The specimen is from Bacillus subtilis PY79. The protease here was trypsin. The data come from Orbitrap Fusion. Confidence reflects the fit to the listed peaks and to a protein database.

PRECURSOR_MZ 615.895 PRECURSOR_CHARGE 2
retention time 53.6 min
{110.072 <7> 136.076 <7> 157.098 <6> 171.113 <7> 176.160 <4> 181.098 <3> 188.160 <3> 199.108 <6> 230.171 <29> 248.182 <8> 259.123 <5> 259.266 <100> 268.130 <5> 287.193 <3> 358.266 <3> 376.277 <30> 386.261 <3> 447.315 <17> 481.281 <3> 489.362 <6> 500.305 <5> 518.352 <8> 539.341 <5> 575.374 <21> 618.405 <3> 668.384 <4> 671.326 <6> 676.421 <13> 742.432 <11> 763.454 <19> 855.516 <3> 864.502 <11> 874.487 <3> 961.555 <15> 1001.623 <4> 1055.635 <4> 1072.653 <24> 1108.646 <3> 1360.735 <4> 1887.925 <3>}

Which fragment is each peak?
{"230.171": "whole tag", "287.193": "b1", "358.266": "a2", "376.277": "y1", "386.261": "b2", "489.362": "y2", "500.305": "b3", "618.405": "y3", "742.432": "b5", "855.516": "b6"}

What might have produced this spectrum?
1. [TMT6plex]-GVNLEIK[TMT6plex] (99%)

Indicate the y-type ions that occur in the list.
y1, y2 and y3.

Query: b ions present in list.
b1, b2, b3, b5 and b6.

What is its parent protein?
Vegetative protein 296 (sufC, P80866), residues 23 to 29.